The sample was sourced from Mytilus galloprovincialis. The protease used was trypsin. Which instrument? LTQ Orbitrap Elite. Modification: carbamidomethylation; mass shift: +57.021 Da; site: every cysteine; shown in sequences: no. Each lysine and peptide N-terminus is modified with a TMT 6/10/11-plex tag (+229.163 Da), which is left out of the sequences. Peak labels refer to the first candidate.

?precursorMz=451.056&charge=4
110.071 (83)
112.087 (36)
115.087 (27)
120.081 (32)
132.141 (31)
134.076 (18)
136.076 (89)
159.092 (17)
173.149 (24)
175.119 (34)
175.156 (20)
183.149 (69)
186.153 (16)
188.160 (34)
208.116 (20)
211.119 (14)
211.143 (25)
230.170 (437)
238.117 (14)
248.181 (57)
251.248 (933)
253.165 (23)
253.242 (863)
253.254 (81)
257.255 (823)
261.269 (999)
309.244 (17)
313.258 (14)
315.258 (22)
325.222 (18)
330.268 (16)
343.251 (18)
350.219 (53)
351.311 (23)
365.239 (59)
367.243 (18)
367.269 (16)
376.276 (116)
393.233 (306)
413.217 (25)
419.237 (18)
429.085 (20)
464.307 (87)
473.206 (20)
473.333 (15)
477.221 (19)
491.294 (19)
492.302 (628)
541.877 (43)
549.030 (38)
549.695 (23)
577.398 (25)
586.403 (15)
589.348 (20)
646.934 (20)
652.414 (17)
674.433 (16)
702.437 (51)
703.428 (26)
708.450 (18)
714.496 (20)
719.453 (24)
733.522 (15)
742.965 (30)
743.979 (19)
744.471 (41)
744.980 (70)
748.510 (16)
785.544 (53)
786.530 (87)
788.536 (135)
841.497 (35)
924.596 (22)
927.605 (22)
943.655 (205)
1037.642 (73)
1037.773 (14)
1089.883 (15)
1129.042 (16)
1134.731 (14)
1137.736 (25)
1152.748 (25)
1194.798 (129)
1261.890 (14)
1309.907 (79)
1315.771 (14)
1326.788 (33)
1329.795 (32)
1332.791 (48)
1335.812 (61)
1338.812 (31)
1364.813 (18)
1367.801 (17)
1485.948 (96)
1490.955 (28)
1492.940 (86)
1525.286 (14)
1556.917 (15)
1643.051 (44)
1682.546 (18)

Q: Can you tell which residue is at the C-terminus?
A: Lysine, symbol K.

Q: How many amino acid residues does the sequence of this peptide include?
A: 9 residues long.

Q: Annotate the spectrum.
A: y1 = 376.28; y2 = 733.52; y2 2+ = 367.27; y4 = 943.66; y7 = 1309.91; b1 = 393.23; b2 = 492.30; b3 = 589.35; b4 = 702.44; y5-NH3 2+ = 541.88; y7-NH3 2+ = 646.93; b5-NH3 = 841.50; a1 = 365.24; a2 = 464.31; int PIR = 367.24; imm(R-NH3) = 112.09; imm(Y) = 136.08; whole tag = 230.17

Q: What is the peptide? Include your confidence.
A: YVPIRPIKK (prob. 99%)

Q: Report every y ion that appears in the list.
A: y1, y2, y4 and y7.

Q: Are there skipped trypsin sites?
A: missed=1; after K8.